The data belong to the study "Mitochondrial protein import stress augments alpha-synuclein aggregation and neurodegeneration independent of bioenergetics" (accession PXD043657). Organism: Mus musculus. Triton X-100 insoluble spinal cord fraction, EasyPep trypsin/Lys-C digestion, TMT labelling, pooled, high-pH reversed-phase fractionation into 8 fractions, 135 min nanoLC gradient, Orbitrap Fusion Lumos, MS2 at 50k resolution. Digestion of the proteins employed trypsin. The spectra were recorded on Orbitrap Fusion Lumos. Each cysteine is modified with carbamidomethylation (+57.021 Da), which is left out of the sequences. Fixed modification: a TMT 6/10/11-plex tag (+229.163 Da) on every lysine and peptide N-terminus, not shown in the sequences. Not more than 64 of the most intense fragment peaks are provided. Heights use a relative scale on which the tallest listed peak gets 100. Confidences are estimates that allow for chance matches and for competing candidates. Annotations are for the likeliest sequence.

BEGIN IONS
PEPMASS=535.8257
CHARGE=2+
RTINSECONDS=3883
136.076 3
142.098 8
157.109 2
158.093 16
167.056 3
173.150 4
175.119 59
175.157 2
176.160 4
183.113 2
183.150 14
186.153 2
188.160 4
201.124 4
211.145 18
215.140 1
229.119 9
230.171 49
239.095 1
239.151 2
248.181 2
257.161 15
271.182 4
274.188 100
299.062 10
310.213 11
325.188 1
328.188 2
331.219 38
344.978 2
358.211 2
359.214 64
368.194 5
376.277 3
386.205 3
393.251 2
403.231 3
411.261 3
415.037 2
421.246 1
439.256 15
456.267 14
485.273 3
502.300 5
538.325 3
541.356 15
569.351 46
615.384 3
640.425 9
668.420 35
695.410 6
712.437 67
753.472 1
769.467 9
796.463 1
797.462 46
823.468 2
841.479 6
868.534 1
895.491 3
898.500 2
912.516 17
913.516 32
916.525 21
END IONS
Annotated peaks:
175.119 y1 +R
274.188 y2 +V
403.231 y3 +E
502.300 y4 +V
615.384 y5 +I
712.437 y6 +P
359.214 b1 +E
456.267 b2 +P
569.351 b3 +I
668.420 b4 +V
797.462 b5 +E
157.109 y1-H2O
158.093 y1-NH3
257.161 y2-NH3
386.205 y3-NH3
485.273 y4-NH3
695.410 y6-NH3
331.219 a1
541.356 a3
640.425 a4
769.467 a5
183.150 internal PI-CO
201.124 internal VE-CO
211.145 internal PI
229.119 internal VE
310.213 internal PIV
328.188 internal VEV
439.256 internal PIVE
538.325 internal PIVEV
230.171 tag ion
Best match: EPIVEVR, confident, 99%
Modified residues: only the fixed ones
Formula: C45[13C]4H84N11[15N]O14
Share of listed intensity explained: 81%
Bonds covered: 6 of 6
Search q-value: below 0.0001
Species: Mus musculus
Order taken from the database: none